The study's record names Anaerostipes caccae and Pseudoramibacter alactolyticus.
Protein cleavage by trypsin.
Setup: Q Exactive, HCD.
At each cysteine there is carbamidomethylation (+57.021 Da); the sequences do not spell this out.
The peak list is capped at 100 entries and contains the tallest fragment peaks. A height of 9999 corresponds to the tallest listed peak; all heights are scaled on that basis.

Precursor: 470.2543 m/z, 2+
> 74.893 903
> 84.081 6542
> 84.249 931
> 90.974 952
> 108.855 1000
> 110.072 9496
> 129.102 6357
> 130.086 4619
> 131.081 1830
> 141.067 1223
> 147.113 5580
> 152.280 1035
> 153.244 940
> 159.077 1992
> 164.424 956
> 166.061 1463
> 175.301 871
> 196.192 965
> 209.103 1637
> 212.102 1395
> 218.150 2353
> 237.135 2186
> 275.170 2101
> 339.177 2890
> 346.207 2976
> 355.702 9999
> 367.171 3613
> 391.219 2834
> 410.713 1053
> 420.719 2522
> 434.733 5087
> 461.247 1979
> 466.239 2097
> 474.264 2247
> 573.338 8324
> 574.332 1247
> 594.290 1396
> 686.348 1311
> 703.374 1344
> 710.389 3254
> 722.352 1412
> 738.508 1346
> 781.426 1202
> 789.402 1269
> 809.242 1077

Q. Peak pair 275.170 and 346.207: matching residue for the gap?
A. The separation is 71.037, consistent with alanine (A) at residue mass 71.037.

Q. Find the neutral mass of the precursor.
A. M = (m/z − 1.00728) × 2 = 938.494 Da.

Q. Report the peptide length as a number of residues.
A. 10 residues in total.

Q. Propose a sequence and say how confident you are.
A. ASAHVQAGAK
ID confidence: confident

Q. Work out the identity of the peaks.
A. 147.11: y_1, 218.15: y_2, 275.17: y_3, 346.21: y_4, 474.26: y_5, 573.34: y_6, 710.39: y_7, 355.70: y_7 2+, 781.43: y_8, 391.22: y_8 2+, 434.73: y_9 2+, 159.08: b_2, 367.17: b_4, 466.24: b_5, 594.29: b_6, 722.35: b_8, 129.10: y_1-H2O, 130.09: y_1-NH3, 141.07: b_2-H2O, 212.10: b_3-H2O, 131.08: a_2, 339.18: a_4, 461.25: precursor-H2O 2+, 209.10: int(AH), 237.14: int(HV), 84.08: K-NH3 immonium, 110.07: H immonium

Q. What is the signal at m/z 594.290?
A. The annotation at m/z 594.290 is b_6, which stands for the first 6 residues (ASAHVQ), charge 1+.

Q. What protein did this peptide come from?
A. Glyceraldehyde-3-phosphate dehydrogenase (gap, B0MGD3, Anaerostipes caccae), residues 124 to 133.

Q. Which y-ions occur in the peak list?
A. y1, y2, y3, y4, y5, y6, y7, y8 and y9.

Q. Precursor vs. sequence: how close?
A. With a calculated m/z of 470.2540, the error comes to +0.7 ppm.